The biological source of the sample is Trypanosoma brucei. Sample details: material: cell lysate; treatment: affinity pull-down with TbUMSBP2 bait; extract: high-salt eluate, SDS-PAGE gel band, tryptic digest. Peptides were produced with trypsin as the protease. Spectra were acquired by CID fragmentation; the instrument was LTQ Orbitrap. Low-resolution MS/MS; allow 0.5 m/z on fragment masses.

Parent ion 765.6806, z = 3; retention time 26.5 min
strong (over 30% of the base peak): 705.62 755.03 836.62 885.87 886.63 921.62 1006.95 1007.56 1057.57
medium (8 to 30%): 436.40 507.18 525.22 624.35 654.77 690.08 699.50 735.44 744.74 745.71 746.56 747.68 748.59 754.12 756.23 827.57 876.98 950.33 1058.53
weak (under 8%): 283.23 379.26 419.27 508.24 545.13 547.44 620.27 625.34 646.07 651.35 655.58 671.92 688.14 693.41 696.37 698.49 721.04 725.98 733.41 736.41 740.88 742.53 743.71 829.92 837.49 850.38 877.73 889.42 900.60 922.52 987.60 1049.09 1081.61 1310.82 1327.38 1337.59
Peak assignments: 283.23 -> y2, 525.22 -> y5, 624.35 -> y6, 900.60 -> y8, 987.60 -> y9, 620.27 -> b5, 735.44 -> b6, 850.38 -> b7, 547.44 -> b9^2+, 654.77 -> b11^2+, 698.49 -> b12^2+, 755.03 -> b13^2+, 836.62 -> b14^2+, 885.87 -> b15^2+, 921.62 -> b16^2+, 1006.95 -> b18^2+, 1057.57 -> b19^2+, 705.62 -> b19^3+, 379.26 -> y3-H2O, 507.18 -> y5-H2O, 827.57 -> b14-H2O^2+, 876.98 -> b15-H2O^2+, 950.33 -> b17^2+ or a8, 625.34 -> y6 13C, 736.41 -> b6 13C
Sequence: YNRADDDKDSQSLYVAGNTY (confidence 0.99)
Molecular formula: C97H143N27O38
Precursor error: +4.9 ppm
Intensity explained: 63%
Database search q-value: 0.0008
Protein's organism: Trypanosoma brucei
Neutral mass: 2294.020 Da
Residues whose order the peaks leave open: Y1-D5, K8-D9, S10-Q11, G17-N18